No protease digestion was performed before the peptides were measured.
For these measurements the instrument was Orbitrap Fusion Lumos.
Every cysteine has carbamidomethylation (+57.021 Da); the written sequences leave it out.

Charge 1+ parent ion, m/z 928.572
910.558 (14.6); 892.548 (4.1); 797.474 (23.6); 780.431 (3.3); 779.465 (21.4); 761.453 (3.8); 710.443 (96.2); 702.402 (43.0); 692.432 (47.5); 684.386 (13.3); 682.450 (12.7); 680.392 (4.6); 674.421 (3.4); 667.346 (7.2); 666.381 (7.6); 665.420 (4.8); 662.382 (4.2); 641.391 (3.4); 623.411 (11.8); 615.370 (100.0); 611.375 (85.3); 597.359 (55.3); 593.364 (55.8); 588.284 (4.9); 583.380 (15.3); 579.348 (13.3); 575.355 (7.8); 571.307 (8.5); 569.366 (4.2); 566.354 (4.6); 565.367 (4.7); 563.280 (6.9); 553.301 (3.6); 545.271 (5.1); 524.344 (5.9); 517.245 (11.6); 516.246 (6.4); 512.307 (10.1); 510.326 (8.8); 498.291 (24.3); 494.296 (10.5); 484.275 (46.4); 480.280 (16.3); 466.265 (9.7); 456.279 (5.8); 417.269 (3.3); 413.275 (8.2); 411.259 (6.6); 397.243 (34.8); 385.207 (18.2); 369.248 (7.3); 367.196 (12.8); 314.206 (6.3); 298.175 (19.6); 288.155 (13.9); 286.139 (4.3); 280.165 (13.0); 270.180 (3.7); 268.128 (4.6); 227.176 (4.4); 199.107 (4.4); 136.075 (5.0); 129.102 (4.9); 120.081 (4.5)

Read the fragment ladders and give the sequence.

With m/z 928.572 and charge 1+, the precursor has a neutral mass of 927.565 Da.

y ladder as read from the C-terminus, with water plus a proton (19.018) as the base:
y? 417.269: +398.251 = an open gap
y? 615.370: +198.101 = tentatively P + T, order unknown
y? 702.402: +87.032 = S
Between the last y ion and the whole peptide (MH+): 226.17 = tentatively L/I + L/I

b ladder, starting at 1.007 for a proton, read from the N-terminus:
b2 227.176: +226.169 = tentatively L/I + L/I
b3 314.206: +87.030 = S
b4 411.259: +97.053 = P
b5 512.307: +101.048 = T
b6 611.375: +99.068 = V
b7 710.443: +99.068 = V
b8 797.474: +87.031 = S
Taking water and the last b ion from MH+ leaves 113.09 = L/I

These steps get as far as [gap 226.169]SPTVVSL, leaving the gaps open. L = Leu or Ile.

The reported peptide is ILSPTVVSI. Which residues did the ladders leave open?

226.169: IL, 226.168 by calculation
The peptide's calculated mass is 927.564 Da.

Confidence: 0.99
Ions assigned: 199.107: internal-PT; 227.176: b2+; 268.128: internal-SPT-H2O; 280.165: internal-LSP-H2O; 286.139: internal-SPT; 298.175: internal-LSP; 314.206: b3+; 385.207: internal-SPTV; 397.243: internal-PTVV; 411.259: b4+; 417.269: y4+; 484.275: internal-PTVVS; 494.296: b5-H2O+; 512.307: b5+; 583.380: a6+; 593.364: b6-H2O+; 597.359: y6-H2O+; 611.375: b6+; 615.370: y6+; 682.450: a7+; 684.386: y7-H2O+; 692.432: b7-H2O+; 702.402: y7+; 710.443: b7+; 779.465: b8-H2O+; 797.474: b8+; 910.558: prec-H2O+